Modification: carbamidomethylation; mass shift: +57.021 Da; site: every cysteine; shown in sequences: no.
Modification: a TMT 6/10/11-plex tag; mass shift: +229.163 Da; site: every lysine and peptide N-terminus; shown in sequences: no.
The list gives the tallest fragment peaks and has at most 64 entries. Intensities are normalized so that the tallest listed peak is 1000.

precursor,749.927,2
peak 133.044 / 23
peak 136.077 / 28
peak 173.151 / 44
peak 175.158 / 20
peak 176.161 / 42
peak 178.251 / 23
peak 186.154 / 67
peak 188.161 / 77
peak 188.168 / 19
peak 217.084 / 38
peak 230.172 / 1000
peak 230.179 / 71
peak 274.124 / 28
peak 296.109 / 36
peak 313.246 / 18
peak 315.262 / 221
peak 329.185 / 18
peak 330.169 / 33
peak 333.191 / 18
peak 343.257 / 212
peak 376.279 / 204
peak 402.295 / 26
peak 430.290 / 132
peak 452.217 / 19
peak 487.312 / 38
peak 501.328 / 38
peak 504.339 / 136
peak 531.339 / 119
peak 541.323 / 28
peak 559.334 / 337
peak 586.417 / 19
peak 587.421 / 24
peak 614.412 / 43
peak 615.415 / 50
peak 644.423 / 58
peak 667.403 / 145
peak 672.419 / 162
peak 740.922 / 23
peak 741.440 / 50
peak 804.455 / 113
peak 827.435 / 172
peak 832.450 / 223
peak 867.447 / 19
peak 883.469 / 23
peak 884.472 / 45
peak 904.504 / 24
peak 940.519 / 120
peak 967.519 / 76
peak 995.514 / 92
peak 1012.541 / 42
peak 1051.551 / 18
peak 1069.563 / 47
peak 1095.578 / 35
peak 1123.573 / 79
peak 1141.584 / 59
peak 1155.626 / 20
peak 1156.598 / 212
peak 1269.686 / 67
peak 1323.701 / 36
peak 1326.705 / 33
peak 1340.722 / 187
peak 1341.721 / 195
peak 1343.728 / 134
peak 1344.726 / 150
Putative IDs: {"ISELCYQK": "99%"}
Molecular formula: C61[13C]8H113N13[15N]2O19S
Theoretical neutral mass: 1497.8267 Da
Explained intensity: 71%
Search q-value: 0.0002
From protein: Prevent-host-death family protein (Dhaf_4491, B8FWJ4)
Order not shown by the fragments: none
Ions assigned: 133.04 is Imm-C(cam); 136.08 is Imm-Y; 217.08 is int. SE; 230.17 is cleaved tag; 274.12 is int. LC; 315.26 is a1; 330.17 is int. SEL; 343.26 is b1; 376.28 is y1; 402.30 is a2; 430.29 is b2; 487.31 is y2-NH3; 504.34 is y2; 531.34 is a3; 541.32 is b3-H2O; 559.33 is b3; 644.42 is a4; 667.40 is y3; 672.42 is b4; 740.92 is parent-H2O^2+; 804.46 is a5; 827.44 is y4; 832.45 is b5; 940.52 is y5; 967.52 is a6; 995.51 is b6; 1051.55 is y6-H2O; 1069.56 is y6; 1095.58 is a7; 1123.57 is b7; 1156.60 is y7

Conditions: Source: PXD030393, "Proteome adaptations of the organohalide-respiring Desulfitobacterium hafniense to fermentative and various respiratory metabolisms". Taxonomy: Desulfitobacterium hafniense DCB-2. Desulfitobacterium hafniense strain DCB-2 was grown in six conditions (pyruvate fermentation and five respiratory combinations of electron donors: pyruvate, lactate, H2; and acceptors: fumarate, the organohalide 3-chloro-4-hydroxyphenylacetate) to identify proteins linked to each energy metabolism. Triplicate cultures (18 samples) were split over two TMT10plex sets with a pooled bridge channel, each set fractionated into 12 OFF-Gel fractions. Recorded for this sample: strain: DCB-2; material: cells; extract: OFF-Gel peptide fraction; fraction: 07. The digesting enzyme was trypsin. Instrument = Orbitrap Fusion Lumos; fragmentation = HCD.